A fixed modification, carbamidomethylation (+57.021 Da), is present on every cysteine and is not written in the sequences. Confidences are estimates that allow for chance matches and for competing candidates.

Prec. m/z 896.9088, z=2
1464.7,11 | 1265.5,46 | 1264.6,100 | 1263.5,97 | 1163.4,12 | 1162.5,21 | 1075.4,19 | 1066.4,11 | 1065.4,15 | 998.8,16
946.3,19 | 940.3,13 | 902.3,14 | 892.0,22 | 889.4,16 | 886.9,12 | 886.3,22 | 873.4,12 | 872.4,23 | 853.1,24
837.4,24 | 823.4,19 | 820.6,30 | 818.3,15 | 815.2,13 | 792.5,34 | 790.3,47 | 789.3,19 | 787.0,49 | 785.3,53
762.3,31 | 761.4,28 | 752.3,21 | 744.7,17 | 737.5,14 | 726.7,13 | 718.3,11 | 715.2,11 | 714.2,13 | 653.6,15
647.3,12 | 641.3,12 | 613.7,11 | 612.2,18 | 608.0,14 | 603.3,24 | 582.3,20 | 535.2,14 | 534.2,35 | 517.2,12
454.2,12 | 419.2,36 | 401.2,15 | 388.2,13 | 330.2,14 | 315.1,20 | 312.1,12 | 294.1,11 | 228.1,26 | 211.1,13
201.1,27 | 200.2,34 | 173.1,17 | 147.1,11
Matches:
1. NLSNSDSWQNLDSGQK - near certain, 99%
Mods: none
Elemental formula: C73H113N23O30
Calculated monoisotopic mass: 1791.8024 Da
Taxon: Trichodesmium erythraeum
Measured neutral mass: 1791.803 Da
Assignments: y4+ (419.2); y5+ (534.2); a2+ (200.2); y7+ (761.4); b2+ (228.1); a6+ (603.3); y8-NH3+ (872.4); b8-H2O+ (886.3); y10+ (1162.5); b3+ (315.1); y9+ (1075.4); y8+ (889.4); a4+ or y4-H2O+ (401.2); y5+ iso1 (535.2); b2-NH3+ (211.1); y10+ iso1 (1163.4); y6+ (647.3); y5-NH3+ (517.2); y8-NH3+ iso1 (873.4); b7+ (718.3); y1+ (147.1)

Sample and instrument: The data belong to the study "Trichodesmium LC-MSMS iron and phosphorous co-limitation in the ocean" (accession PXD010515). Sample species: Trichodesmium erythraeum IMS101. Experimental condition: strain: IMS101. The proteins underwent trypsin digestion. The peptides were measured on Orbitrap Fusion. Fragment masses are of low resolution, good to about 0.5 m/z.